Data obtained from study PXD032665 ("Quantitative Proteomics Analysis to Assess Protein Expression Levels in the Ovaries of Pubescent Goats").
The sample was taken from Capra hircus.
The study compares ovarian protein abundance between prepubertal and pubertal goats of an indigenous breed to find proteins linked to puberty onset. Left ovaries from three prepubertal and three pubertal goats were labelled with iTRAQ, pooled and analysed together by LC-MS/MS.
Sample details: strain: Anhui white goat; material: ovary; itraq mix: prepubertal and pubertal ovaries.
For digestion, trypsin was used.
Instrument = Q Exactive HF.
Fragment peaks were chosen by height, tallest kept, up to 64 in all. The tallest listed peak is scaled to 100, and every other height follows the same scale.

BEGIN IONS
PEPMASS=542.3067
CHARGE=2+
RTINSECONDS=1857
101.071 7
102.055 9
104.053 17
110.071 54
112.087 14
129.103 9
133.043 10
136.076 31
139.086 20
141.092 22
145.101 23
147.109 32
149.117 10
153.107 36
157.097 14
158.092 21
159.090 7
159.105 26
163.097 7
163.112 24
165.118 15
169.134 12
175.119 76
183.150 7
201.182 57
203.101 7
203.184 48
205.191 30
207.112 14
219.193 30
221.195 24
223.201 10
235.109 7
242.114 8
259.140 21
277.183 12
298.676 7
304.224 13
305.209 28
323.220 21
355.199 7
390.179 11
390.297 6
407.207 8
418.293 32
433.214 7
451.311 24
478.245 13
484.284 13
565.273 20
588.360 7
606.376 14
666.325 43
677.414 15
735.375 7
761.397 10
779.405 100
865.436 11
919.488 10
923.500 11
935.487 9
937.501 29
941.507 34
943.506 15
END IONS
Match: (itraq8)-LTSAMTR [very strong]
Modified residues: an iTRAQ 8-plex tag on the N-terminus
Chemical formula: C38[13C]7H82N13[15N]O14S
Explained intensity: 24%
Observed mass: 1082.599 Da
Explained peaks:
104.053  Imm-M
112.087  Imm-R-17
158.092  y1-17
175.119  y1
259.140  y2-17
390.179  y3-17
407.207  y3
418.293  b1
478.245  y4
565.273  y5
588.360  b3-18
606.376  b3
666.325  y6
677.414  b4